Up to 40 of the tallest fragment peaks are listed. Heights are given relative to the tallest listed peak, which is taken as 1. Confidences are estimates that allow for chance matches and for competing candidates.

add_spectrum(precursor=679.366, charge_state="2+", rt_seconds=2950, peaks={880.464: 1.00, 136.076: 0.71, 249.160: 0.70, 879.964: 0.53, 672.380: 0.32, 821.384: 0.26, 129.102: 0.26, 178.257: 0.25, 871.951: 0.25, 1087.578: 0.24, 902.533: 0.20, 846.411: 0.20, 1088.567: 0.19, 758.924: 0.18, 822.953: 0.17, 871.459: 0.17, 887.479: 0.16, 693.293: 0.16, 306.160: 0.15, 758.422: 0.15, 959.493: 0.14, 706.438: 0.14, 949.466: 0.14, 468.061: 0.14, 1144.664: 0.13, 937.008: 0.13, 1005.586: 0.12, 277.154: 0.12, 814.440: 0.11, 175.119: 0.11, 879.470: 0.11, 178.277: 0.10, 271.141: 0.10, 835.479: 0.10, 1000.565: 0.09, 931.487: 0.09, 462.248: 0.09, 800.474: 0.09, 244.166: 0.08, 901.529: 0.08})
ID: (carb)-VQSLEGEKLSPK (very low)
Precursor neutral mass: 1356.717 Da
Peak assignments: {"y1-18": 129.102, "y2": 244.166, "b2": 271.141, "y8": 887.479, "y9": 1000.565, "y10": 1087.578}

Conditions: The specimen is from Mus musculus. Sample conditions: material: brain; time: adult; extract: 80S ribosome (monosome) proteins. Digestion was done with trypsin. Fragment spectra were generated by HCD and measured on Orbitrap Fusion Lumos.